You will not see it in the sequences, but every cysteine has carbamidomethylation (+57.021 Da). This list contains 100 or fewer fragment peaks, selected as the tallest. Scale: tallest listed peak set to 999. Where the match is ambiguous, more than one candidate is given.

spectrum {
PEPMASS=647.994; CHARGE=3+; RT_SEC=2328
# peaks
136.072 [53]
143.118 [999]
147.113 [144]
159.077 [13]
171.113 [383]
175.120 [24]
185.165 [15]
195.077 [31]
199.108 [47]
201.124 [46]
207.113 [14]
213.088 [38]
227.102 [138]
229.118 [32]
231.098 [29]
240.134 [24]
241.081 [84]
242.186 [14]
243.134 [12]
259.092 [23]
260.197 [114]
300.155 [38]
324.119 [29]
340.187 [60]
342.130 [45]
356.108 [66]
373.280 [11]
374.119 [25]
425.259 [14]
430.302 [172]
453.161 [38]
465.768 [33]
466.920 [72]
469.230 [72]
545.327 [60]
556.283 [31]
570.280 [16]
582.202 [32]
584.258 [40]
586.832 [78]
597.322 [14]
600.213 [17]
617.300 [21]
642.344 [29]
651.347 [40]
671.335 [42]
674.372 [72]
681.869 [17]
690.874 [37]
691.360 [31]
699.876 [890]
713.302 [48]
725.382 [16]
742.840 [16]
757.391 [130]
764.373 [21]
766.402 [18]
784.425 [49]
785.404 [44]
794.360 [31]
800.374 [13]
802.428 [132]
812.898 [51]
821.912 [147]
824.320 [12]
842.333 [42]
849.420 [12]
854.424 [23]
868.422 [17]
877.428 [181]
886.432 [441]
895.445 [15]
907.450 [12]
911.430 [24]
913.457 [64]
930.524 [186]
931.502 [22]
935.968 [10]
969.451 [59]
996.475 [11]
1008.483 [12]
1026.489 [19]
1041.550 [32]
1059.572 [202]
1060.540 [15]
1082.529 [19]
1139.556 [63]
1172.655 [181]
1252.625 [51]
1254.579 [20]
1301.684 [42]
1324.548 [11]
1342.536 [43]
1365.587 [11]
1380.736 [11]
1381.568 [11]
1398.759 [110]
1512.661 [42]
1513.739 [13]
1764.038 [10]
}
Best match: AVEEDPELEKQEDGLIK
How sure: 99%
Mods: none; Calculated mass: 1940.9579 Da; Explained intensity: 82%; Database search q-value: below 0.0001; Protein: EB1 C-terminal domain-containing protein (SMACR_06655, A0A8S8ZU95); Position in protein: 159-175; Species: Sordaria macrospora; Specificity: one end was not made by the enzyme
Explained peaks: {"147.11": "y1 +K", "260.20": "y2 +I", "373.28": "y3 +L", "430.30": "y4 +G", "545.33": "y5 +D", "674.37": "y6 +E", "802.43": "y7 +Q", "930.52": "y8 +K", "465.77": "y8^2", "1059.57": "y9 +E", "1172.66": "y10 +L", "586.83": "y10^2", "1301.68": "y11 +E", "651.35": "y11^2", "1398.76": "y12 +P", "699.88": "y12^2", "757.39": "y13^2 +D", "821.91": "y14^2 +E", "886.43": "y15^2 +E", "935.97": "y16^2 +V", "171.11": "b2 +AV", "300.16": "b3 +E", "1512.66": "b13", "242.19": "y2-H2O", "784.43": "y7-H2O", "785.40": "y7-NH3", "1041.55": "y9-H2O", "642.34": "y11-H2O^2", "1380.74": "y12-H2O", "690.87": "y12-H2O^2", "691.36": "y12-NH3^2", "877.43": "y15-H2O^2", "143.12": "a2", "199.11": "int PE-CO", "201.12": "int VE-CO", "213.09": "int DP", "227.10": "int PE", "229.12": "int VE", "231.10": "int EE-CO", "241.08": "int EE-H2O", "243.13": "int EL", "259.09": "int EE", "324.12": "int EDP-H2O", "340.19": "int PEL", "342.13": "int EDP", "356.11": "int EED-H2O", "374.12": "int EED", "469.23": "int PELE", "597.32": "int PELEK", "725.38": "int PELEKQ"}

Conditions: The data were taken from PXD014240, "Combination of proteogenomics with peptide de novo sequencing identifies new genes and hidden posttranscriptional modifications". In terms of species, the sample is from Sordaria macrospora. Conditions of this sample: strain: R19027 (wild type); genotype: wild type; genome: PRJNA391581; material: mycelium; time: 7 days; medium: BMM liquid medium; method: trypsin digestion, pH 8. Protease: trypsin.